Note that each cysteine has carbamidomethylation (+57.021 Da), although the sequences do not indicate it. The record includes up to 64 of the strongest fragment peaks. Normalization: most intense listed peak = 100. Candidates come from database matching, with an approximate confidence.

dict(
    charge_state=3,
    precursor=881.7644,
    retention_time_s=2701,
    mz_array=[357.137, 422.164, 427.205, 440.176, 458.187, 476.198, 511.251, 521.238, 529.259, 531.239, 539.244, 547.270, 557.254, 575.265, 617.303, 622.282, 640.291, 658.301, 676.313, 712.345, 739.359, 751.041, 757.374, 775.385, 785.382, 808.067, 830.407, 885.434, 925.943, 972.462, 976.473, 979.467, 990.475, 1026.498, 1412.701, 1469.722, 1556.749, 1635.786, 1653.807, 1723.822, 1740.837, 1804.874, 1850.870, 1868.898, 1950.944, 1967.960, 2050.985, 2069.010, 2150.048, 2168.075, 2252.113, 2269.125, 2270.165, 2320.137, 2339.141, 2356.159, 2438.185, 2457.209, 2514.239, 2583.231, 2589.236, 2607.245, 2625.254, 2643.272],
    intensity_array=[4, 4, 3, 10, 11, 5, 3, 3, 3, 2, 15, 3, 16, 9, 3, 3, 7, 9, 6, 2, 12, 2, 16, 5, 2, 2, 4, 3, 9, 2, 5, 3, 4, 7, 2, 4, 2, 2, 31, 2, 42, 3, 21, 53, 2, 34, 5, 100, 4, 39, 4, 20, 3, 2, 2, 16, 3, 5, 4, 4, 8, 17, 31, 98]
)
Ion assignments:
617.30: y5
830.41: y7
1412.70: y12
1469.72: y13
1556.75: y14
1653.81: y15
1740.84: y16
1868.90: y17
1967.96: y18
2069.01: y19
2168.08: y20
2356.16: y22
2457.21: y23
2514.24: y24
476.20: b5
575.27: b6
676.31: b7
775.39: b8
990.48: b10
1635.79: y15-H2O
1723.82: y16-NH3
1850.87: y17-H2O
925.94: y17-H2O 2+
1950.94: y18-NH3
2050.99: y19-H2O
1026.50: y19-NH3 2+
2252.11: y21-NH3
2339.14: y22-NH3
357.14: b4-H2O
458.19: b5-H2O
557.25: b6-H2O
658.30: b7-H2O
757.37: b8-H2O
885.43: b9-H2O
972.46: b10-H2O
547.27: a6
2643.27: prec
Best hit: EGTSTVTVQSPSGGQHLFNVNQNNK
How sure: 99%
Competing matches: nothing close
Chemical formula: C110H175N35O41
Mass error: +1.1 ppm

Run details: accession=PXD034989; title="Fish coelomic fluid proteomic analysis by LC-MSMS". The proteins had been digested by trypsin. Tandem mass spectra were obtained on timsTOF Pro.